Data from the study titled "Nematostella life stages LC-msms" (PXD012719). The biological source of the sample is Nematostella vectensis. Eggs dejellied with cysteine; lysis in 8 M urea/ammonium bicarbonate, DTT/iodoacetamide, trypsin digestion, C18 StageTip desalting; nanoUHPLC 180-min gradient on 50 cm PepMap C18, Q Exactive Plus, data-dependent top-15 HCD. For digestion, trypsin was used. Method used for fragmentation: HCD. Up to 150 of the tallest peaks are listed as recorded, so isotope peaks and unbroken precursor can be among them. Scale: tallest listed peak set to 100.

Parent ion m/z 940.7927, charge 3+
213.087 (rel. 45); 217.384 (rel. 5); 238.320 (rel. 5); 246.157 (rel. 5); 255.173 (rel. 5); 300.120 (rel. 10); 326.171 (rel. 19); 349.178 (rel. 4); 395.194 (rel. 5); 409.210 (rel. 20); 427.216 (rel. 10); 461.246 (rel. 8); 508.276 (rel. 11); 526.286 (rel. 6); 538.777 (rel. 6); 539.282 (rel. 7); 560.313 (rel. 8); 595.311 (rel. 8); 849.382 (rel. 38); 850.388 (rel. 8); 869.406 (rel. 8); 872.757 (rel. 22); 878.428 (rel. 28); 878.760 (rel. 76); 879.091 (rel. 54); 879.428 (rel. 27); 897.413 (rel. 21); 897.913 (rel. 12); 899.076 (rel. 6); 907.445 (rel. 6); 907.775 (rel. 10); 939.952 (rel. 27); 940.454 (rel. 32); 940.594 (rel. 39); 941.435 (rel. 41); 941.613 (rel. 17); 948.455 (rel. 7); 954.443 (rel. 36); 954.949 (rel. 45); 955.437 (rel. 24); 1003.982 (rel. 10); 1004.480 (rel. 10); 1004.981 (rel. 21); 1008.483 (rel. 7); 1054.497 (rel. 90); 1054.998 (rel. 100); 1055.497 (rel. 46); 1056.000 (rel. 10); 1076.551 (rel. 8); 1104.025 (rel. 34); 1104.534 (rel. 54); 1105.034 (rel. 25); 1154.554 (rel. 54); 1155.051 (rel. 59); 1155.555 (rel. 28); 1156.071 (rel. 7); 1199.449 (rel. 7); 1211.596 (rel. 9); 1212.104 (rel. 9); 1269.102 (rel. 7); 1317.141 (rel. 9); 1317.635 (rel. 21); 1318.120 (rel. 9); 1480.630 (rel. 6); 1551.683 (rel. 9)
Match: VSPDLTVTVNGK[+58.0055]AC[+57.0215]EDKVC[+57.0215]EVSGAAR (confidence 70%)
Neutral mass: 2819.356 Da
Ions assigned: 246.16 y2, 461.25 y5, 560.31 y6, 849.38 y8, 948.46 y9, 1076.55 y10, 538.78 y10++, 1480.63 y13, 1551.68 y14, 869.41 y15++, 1104.53 y20++, 1211.60 y22++, 1269.10 y23++, 1317.64 y24++, 878.76 y24+++, 595.31 b6-H2O, 300.12 int. SPD, 326.17 int. PDL, 427.22 int. PDLT, 526.29 int. PDLTV, 539.28 y10++ isotope, 850.39 y8 isotope, 879.09 y24+++ isotope, 879.43 y24+++ 2nd isotope, 1105.03 y20++ isotope, 1212.10 y22++ isotope